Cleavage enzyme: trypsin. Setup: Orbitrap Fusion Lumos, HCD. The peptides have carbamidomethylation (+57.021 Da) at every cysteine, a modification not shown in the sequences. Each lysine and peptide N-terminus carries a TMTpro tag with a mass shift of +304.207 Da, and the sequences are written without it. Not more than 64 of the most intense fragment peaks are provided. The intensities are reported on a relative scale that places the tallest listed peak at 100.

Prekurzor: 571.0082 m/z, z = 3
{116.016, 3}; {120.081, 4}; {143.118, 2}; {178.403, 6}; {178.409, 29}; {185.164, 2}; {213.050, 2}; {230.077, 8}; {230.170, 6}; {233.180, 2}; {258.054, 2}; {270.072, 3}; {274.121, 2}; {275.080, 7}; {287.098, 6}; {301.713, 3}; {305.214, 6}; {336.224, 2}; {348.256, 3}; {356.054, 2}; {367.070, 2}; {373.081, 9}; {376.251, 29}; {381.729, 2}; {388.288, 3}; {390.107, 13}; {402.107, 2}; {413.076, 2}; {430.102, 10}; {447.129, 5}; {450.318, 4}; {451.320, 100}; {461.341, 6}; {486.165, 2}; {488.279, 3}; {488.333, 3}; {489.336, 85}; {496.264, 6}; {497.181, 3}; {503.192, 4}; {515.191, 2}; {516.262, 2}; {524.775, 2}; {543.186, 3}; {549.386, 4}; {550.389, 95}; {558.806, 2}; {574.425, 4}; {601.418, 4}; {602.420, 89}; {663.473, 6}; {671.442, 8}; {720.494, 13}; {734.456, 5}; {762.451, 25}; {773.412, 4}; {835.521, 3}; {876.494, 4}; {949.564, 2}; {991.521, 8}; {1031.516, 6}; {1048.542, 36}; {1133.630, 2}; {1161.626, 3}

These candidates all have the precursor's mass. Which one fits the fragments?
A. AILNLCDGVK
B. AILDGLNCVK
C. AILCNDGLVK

Result: C, AILCNDGLVK. Matched b and y fragment ions: 6 for A, 6 for B and 14 for C.

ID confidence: 99%
Peak labels:
m/z 230.077: ND internal
m/z 274.121: LC internal
m/z 275.080: CN internal
m/z 287.098: NDG internal
m/z 305.214: cleaved tag
m/z 348.256: a1
m/z 376.251: b1
m/z 390.107: CND internal
m/z 447.129: CNDG internal
m/z 451.320: y1
m/z 461.341: a2
m/z 489.336: b2
m/z 503.192: LCND internal
m/z 550.389: y2
m/z 574.425: a3
m/z 602.420: b3
m/z 663.473: y3
m/z 720.494: y4
m/z 734.456: a4
m/z 762.451: b4
m/z 835.521: y5
m/z 876.494: b5
m/z 949.564: y6
m/z 991.521: b6
m/z 1031.516: b7-NH3
m/z 1048.542: b7
m/z 1133.630: a8
m/z 1161.626: b8